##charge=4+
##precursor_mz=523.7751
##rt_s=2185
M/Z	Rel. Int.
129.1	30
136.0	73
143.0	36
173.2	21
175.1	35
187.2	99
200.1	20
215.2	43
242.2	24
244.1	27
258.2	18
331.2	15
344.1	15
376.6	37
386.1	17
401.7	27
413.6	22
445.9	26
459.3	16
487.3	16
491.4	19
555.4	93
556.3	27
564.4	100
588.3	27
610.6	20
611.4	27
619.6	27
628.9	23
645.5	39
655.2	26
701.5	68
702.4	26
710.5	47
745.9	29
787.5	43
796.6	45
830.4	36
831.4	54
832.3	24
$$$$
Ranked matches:
1. AATSAVTAYEPLDSLDRRR [confident]
Formula: C88H146N28O31; Organism: Mus musculus; Order not fixed by the main ion series: S4-V6, T7-A8, P11-L12, S14-D16
Peak annotations:
564.4 y9^2
136.0 Y immonium
710.5 y11^2
796.6 y13^2
376.6 y9^3
143.0 b2
175.1 y1
745.9 y12^2 or b15^2
588.3 b12^2 or y15^3
244.1 b3
401.7 y6^2
655.2 b8-18
628.9 y10^2
487.3 y3
459.3 y7^2
331.2 y2 or b4

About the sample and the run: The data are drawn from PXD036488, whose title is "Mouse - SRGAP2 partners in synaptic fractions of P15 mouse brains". Sample organism: Mus musculus. Recorded for this sample: strain: Swiss; material: brain synaptic membrane fraction; time: postnatal day 15; extract: co-immunoprecipitation, on-bead tryptic digest. Protease used: trypsin. Setup: Orbitrap Fusion, HCD. Fragment masses are of low resolution, good to about 0.5 m/z.